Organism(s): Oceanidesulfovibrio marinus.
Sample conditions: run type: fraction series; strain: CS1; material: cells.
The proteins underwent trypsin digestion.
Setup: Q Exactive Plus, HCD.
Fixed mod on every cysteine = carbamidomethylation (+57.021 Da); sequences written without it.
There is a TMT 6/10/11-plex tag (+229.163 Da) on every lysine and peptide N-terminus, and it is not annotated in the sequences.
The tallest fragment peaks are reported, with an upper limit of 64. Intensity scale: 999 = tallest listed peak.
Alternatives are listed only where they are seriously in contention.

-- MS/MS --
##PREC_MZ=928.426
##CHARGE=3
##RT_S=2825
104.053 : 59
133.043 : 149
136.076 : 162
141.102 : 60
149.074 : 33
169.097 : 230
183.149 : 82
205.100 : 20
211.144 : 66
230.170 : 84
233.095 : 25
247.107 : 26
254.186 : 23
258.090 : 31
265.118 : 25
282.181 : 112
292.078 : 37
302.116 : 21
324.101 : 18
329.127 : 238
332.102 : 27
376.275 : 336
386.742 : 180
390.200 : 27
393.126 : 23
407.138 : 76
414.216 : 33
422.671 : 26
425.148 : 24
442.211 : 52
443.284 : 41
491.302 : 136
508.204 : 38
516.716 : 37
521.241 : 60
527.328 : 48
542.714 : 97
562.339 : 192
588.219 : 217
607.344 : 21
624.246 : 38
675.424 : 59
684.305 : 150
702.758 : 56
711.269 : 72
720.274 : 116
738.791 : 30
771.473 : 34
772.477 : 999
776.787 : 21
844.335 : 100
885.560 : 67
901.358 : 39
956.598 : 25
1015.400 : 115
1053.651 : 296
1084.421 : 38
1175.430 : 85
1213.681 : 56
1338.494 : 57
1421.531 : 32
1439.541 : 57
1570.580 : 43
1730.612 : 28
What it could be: {"CMYCGNCYTMCPALPLADK": "very strong"}
Mods: only the fixed ones
Formula: C112[13C]8H189N27[15N]2O34S6
Bonds covered: 18 of 18
Protein match: Dissimilatory-type sulfite reductase subunit beta (dsrB, A0A6P1ZKV4)
Position in protein: 258-276
Protein's organism: Oceanidesulfovibrio marinus
Neutral mass: 2782.256 Da
Order not fixed by the main ion series: none
Interpreted peaks:
m/z 104.053: immonium M
m/z 133.043: immonium C(cam)
m/z 136.076: immonium Y
m/z 141.102: int(PA-CO)
m/z 169.097: int(PA)
m/z 183.149: int(LP-CO)
m/z 205.100: int(TM-CO)
m/z 211.144: int(LP)
m/z 230.170: intact tag
m/z 233.095: int(TM)
m/z 247.107: int(YT-H2O)
m/z 258.090: int(CP)
m/z 265.118: int(YT)
m/z 282.181: int(PAL)
m/z 292.078: int(MC)
m/z 324.101: int(YC)
m/z 329.127: int(CPA)
m/z 332.102: int(CGN)
m/z 376.275: y1
m/z 386.742: y5^2+
m/z 390.200: b1
m/z 393.126: int(TMC)
m/z 407.138: int(CYT-H2O)
m/z 425.148: int(CYT)
m/z 442.211: int(CPAL)
m/z 443.284: y6^2+
m/z 491.302: y2
m/z 521.241: b2
m/z 527.328: y8^2+
m/z 562.339: y3
m/z 607.344: y9^2+
m/z 675.424: y4
m/z 684.305: b3
m/z 772.477: y5
m/z 844.335: b4
m/z 885.560: y6
m/z 901.358: b5
m/z 956.598: y7
m/z 1015.400: b6
m/z 1053.651: y8
m/z 1175.430: b7
m/z 1213.681: y9
m/z 1338.494: b8
m/z 1421.531: b9-H2O
m/z 1439.541: b9
m/z 1570.580: b10
m/z 1730.612: b11